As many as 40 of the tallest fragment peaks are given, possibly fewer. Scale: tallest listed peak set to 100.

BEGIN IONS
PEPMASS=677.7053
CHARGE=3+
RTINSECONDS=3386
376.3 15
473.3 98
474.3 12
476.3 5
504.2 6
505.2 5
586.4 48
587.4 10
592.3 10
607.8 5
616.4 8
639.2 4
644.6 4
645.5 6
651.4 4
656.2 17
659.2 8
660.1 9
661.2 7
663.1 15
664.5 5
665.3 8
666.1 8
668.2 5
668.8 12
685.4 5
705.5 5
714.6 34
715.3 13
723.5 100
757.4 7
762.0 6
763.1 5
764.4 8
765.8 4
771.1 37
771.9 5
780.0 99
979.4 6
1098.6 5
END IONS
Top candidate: EGK[TMT6plex]EEAEETNVLPK[TMT6plex], good, 85% / something unlisted, speculative, 15%
Formula: C82[13C]8H149N19[15N]2O31
Theoretical neutral mass: 2030.0937 Da
Precursor error: +0.2 ppm
Share of listed intensity explained: 71%
Bonds covered: 4 of 13
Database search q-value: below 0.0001
Source protein: Protein RRP5 homolog (PDCD11, Q14690)
Location: 1506-1519
Protein's organism: Homo sapiens
Peaks accounted for: y(1) (376.3), y(2) (473.3), y(3) (586.4), y(4) (685.4), b(11)²⁺ (723.5), b(12)²⁺ (780.0), b(4)-NH3 (656.2), b(9)-H2O²⁺ (607.8), b(11)-H2O²⁺ (714.6), b(12)-H2O²⁺ (771.1), y(2)+i (474.3), y(3)+i (587.4)

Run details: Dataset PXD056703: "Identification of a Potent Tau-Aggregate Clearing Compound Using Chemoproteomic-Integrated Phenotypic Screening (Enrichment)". Biological source: Homo sapiens. Recorded for this sample: strain: SH-SY5Y; material: cell lysate; extract: streptavidin enrichment of probe-labelled proteins. Enzyme used for proteolysis: trypsin. Note that the data were acquired on Orbitrap Fusion Lumos with CID fragmentation. Fragment masses are of low resolution, good to about 0.5 m/z.